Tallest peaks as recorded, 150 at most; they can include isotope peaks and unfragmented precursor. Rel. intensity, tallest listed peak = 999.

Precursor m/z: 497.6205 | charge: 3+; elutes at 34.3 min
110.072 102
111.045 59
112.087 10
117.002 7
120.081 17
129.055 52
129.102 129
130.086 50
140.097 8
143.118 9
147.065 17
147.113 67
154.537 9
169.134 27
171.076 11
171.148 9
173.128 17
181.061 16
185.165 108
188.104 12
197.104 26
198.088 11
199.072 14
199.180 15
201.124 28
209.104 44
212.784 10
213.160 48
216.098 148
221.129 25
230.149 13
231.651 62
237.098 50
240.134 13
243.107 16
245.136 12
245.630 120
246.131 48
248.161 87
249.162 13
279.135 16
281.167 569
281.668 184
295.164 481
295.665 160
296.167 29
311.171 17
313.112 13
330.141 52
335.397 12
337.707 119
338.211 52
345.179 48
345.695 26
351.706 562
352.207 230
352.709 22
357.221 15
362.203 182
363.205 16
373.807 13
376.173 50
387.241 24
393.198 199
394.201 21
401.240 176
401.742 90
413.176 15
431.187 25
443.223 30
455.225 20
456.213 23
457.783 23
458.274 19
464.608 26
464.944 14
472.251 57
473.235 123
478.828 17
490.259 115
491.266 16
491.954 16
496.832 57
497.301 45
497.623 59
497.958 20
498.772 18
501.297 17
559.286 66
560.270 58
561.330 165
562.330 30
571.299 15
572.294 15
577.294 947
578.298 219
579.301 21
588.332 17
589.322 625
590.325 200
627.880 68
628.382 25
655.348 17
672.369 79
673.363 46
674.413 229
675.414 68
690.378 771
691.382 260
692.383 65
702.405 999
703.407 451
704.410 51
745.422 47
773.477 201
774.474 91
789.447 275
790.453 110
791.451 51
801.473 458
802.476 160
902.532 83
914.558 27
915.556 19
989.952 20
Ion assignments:
y1 +K	147.113
y2 +T	248.161
y3 +N	362.203
y5 +SQ	577.294
y6 +L	690.378
y6 2+	345.695
y7 +V	789.447
y8 +L	902.532
y11 2+ +RPV	627.880
y12 3+ +H	464.608
b2 +[Acetyl]-GH	237.098
b3 +R	393.198
b3 2+	197.104
b4 2+ +P	245.630
b5 +V	589.322
b5 2+	295.164
b6 +L	702.405
b6 2+	351.706
b7 +V	801.473
b7 2+	401.240
b8 +L	914.558
b8 2+	457.783
b9 2+ +S	501.297
y1-H2O	129.102
y1-NH3	130.086
y2-H2O	230.149
y3-NH3	345.179
y4-H2O	472.251
y4-NH3	473.235
y5-H2O	559.286
y5-NH3	560.270
y6-H2O	672.369
b3-NH3	376.173
b5-NH3	572.294
a2	209.104
a6	674.413
a7	773.477
p 3+	497.623
internal LS-CO	173.128
internal VL-CO	185.165
internal SQ-CO	188.104
internal SQ-H2O	198.088
internal LS	201.124
internal VL	213.160
internal SQ	216.098
internal QN	243.107
internal SQN	330.141
internal SQNT	431.187
internal LSQN	443.223
immonium H	110.072
immonium R-NH3	112.087
b4 2+ isotope	246.131
y2 isotope	249.162
b5 2+ isotope	295.665
b5 2+ 2nd isotope	296.167
b6 2+ isotope	352.207
b6 2+ 2nd isotope	352.709
y3 isotope	363.205
b3 isotope	394.201
b7 2+ isotope	401.742
y12 3+ isotope	464.944
p 3+ isotope	497.958
y5 isotope	578.298
y5 2nd isotope	579.301
b5 isotope	590.325
y11 2+ isotope	628.382
a6 isotope	675.414
y6 isotope	691.382
y6 2nd isotope	692.383
b6 isotope	703.407
b6 2nd isotope	704.410
a7 isotope	774.474
y7 isotope	790.453
y7 2nd isotope	791.451
b7 isotope	802.476
b8 isotope	915.556
Call: [Acetyl]-GHRPVLVLSQNTK
Estimated confidence: very high, 99%
PTMs: acetylation on the N-terminus; Calculated mass: 1489.8365 Da; Matched intensity: 83%; Neutral mass: 1489.840 Da; Residues whose order the peaks leave open: none

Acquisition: The specimen is from Homo sapiens. Precursor fragmentation: HCD.